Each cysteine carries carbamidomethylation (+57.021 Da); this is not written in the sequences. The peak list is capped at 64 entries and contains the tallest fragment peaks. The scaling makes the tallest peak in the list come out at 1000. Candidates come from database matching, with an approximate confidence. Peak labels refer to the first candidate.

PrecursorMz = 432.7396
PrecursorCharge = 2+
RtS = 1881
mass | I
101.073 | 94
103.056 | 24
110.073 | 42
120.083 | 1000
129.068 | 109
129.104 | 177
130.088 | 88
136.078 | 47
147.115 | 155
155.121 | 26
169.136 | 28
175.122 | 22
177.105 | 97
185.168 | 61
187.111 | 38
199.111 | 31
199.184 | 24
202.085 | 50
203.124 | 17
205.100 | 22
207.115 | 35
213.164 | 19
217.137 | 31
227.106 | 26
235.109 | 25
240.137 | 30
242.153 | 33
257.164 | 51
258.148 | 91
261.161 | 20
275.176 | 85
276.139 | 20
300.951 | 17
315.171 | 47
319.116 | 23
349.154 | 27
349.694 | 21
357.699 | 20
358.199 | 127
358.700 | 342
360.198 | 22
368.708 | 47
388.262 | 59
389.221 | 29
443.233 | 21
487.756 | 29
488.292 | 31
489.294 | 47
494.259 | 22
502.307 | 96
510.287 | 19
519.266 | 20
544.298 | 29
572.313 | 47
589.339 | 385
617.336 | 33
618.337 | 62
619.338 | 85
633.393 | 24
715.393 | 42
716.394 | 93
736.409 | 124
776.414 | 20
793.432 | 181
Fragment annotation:
147.12 y1
275.18 y2
388.26 y3
502.31 y4
589.34 y5
736.41 y6
368.71 y6(2+)
793.43 y7
129.07 b2
276.14 b3
129.10 y1-H2O
130.09 y1-NH3
257.16 y2-H2O
258.15 y2-NH3
572.31 y5-NH3
360.20 y6-NH3(2+)
101.07 a2
177.11 int GF-CO
202.09 int SN
205.10 int GF
207.12 int FS-CO
235.11 int FS
242.15 int LQ
315.17 int SNL
349.15 int FSN
443.23 int SNLQ
120.08 F immonium
Proposed sequence: AGFSNLQK, 99%
Modified residues: none; Elemental formula: C38H61N11O12; Calculated mass: 863.4501 Da; Matched intensity: 66%; Backbone bonds with an ion: 7 of 7; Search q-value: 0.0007; Precursor neutral mass: 863.465 Da; Stretches of unproven order: none

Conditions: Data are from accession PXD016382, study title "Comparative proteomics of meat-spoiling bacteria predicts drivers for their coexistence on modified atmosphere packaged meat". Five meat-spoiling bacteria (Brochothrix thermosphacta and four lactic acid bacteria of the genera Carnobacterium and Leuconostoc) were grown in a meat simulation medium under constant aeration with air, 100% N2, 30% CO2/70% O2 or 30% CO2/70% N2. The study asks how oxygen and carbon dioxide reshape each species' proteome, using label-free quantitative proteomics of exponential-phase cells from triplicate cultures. Conditions of this sample: material: bacterial cells; medium: meat simulation medium; time: exponential growth phase. The digesting enzyme was trypsin. Peptides were fragmented with HCD and the spectra were recorded on Q Exactive HF-X.